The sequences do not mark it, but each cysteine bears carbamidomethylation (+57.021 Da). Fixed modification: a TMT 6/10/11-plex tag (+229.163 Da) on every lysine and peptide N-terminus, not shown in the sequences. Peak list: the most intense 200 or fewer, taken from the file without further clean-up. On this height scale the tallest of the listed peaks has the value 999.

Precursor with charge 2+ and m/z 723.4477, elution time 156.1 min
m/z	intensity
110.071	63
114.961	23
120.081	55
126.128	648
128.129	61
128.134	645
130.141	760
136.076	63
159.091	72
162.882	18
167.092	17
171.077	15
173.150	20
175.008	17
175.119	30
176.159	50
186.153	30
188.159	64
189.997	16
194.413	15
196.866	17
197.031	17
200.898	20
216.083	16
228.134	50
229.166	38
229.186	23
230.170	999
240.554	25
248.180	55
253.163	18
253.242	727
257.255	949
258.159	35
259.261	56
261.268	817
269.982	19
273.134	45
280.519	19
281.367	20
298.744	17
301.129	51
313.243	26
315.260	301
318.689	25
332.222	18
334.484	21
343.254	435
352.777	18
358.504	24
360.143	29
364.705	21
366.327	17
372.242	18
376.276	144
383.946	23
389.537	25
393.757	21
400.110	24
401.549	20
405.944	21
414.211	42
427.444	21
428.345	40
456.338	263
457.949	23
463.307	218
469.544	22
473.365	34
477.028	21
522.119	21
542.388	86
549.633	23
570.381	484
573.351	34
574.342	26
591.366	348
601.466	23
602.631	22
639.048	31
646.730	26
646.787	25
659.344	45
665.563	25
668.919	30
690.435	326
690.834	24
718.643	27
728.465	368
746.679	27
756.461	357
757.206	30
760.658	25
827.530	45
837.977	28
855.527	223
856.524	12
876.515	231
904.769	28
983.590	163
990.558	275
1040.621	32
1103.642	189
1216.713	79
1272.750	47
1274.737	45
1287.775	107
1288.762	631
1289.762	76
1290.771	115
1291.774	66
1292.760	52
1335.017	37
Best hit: LLNWVQSK (confident, 99%)
PTMs: only the fixed ones | Chemical formula: C62[13C]8H114N14[15N]2O16 | Mass error: +0.0 ppm | Share of listed intensity explained: 58% | Bond coverage: 7 of 7 | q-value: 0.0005 | Order taken from the database: none
Annotation: intact tag 230.170 | reporter 130.141 | reporter 126.128 | reporter 128.134 | b3 570.381 | b1 343.254 | a4 728.465 | b4 756.461 | y3 591.366 | y4 690.435 | a1 315.260 | y6 990.558 | b2 456.338 | y5 876.515 | b5 855.527 | y2 463.307 | y7 1103.642 | b6 983.590 | y1 376.276 | a3 542.388 | immonium W 159.091 | reporter 128.129 | a5 827.530 | internal-LNW 414.211 | a2 428.345 | y3-H2O 573.351 | y3-NH3 574.342 | b5 isotope 856.524

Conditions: The sample comes from Mytilus galloprovincialis. Recorded for this sample: run type: fraction series; material: gills; mixed conditions: control, solvent control (acetone) and TDCPP 10 µg/L at 7 and 28 days; extract: high pH reversed-phase peptide fraction; fraction: fraction 8. Proteins were digested with trypsin. Tandem mass spectra were obtained on LTQ Orbitrap Elite.